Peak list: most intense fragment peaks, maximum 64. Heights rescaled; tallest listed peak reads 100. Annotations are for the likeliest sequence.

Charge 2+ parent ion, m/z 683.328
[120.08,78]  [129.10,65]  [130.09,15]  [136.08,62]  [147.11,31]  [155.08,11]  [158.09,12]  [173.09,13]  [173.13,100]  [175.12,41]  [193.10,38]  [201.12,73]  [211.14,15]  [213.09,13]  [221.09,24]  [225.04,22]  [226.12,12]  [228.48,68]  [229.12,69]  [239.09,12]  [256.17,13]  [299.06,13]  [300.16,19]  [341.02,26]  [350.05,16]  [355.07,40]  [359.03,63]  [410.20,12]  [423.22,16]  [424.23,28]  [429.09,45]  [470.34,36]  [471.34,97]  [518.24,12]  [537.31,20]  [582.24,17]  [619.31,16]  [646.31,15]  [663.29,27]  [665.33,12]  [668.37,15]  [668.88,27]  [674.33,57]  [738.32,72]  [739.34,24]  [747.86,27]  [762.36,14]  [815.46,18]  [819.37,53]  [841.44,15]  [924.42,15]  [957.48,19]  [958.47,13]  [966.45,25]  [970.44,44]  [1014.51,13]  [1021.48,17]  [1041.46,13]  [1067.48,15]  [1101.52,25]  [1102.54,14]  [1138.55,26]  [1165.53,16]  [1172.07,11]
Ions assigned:
  175.12 y1
  582.24 y4
  738.32 y6
  924.42 y8
  1021.48 y9
  1165.53 y11
  201.12 b2
  158.09 y1-NH3
  518.24 y4-CH4SO
  663.29 y5-H2O
  819.37 y7-H2O
  410.20 y7-H2O²⁺
  957.48 y9-CH4SO
  1014.51 y10-CH4SO
  424.23 b5-H2O
  173.13 a2
  674.33 parent-H2O²⁺
  256.17 int. VGV
Suggested sequence: SISGPSVGVM[Oxidation]EMR
Certainty: 60%
Could also be: SISGPSVGVMEM[Oxidation]R (35%)
Too few site-determining ions to place the modification firmly.
Protein match: Nucleoporin NUP35 (NUP35, Q8NFH5)
Taxon: Homo sapiens
Observed mass: 1364.641 Da

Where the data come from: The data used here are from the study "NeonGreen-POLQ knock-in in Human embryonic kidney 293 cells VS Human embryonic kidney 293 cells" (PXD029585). The sample under study is from Homo sapiens. Sample details: strain: HEK-293T; material: nuclear extract; extract: mNeonGreen-Trap immunoprecipitation. Digestion protease: trypsin. MS instrument: Orbitrap Exploris 480 | fragmentation: HCD.